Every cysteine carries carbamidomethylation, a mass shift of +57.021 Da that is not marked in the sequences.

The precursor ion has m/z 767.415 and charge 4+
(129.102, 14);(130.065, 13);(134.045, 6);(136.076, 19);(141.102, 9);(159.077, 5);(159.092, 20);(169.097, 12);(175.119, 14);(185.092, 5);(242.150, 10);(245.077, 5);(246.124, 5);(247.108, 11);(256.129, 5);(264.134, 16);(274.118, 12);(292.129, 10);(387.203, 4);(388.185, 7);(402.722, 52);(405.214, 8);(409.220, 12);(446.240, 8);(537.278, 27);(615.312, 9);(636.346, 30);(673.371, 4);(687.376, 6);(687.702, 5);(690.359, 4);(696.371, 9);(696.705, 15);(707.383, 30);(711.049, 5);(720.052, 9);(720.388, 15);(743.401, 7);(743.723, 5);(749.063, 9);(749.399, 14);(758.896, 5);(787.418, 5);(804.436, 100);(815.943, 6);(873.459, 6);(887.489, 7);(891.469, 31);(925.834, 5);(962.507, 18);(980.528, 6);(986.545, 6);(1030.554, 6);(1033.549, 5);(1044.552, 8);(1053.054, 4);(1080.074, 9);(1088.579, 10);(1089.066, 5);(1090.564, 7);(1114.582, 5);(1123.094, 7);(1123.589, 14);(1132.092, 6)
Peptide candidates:
* QYLLDKKEYRKPIDWGAASPAVQSFR, probability 0.90
Mods: none
Molecular formula: C141H216N38O39
Intensity explained: 74%
Bond coverage: 12 of 25
Protein: Gamma-crystallin S (CRYGS, P22914)
Measured neutral mass: 3065.631 Da
Order taken from the database: Q1-Y2, L4-W15, S24-F25
Annotation: {"175.119": "y1", "409.220": "y3", "537.278": "y4", "636.346": "y5", "707.383": "y6", "804.436": "y7", "402.722": "y7^2+", "891.469": "y8", "446.240": "y8^2+", "962.507": "y9", "1033.549": "y10", "1090.564": "y11", "925.834": "y24^3+", "292.129": "b2", "405.214": "b3", "1053.054": "b17^2+", "1088.579": "b18^2+", "1132.092": "b19^2+", "787.418": "b20^3+", "690.359": "y6-NH3", "873.459": "y8-H2O", "274.118": "b2-H2O", "387.203": "b3-H2O", "388.185": "b3-NH3", "615.312": "b5-H2O", "887.489": "b14-NH3^2+", "980.528": "b15-NH3^2+", "1044.552": "b17-NH3^2+", "1080.074": "b18-NH3^2+", "1123.094": "b19-H2O^2+", "1123.589": "b19-NH3^2+", "264.134": "a2", "141.102": "int PA-CO", "159.077": "int AS", "169.097": "int PA", "185.092": "int SP", "256.129": "int ASP", "136.076": "Imm-Y", "159.092": "Imm-W"}

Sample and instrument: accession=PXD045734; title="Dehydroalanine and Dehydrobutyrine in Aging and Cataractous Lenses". The sample under study is from Homo sapiens. Sample conditions: material: lens fiber cells; extract: urea-insoluble fraction; lens region: outer nucleus. Protease for the digest: trypsin. The spectra come from Q Exactive, and fragmentation was by HCD.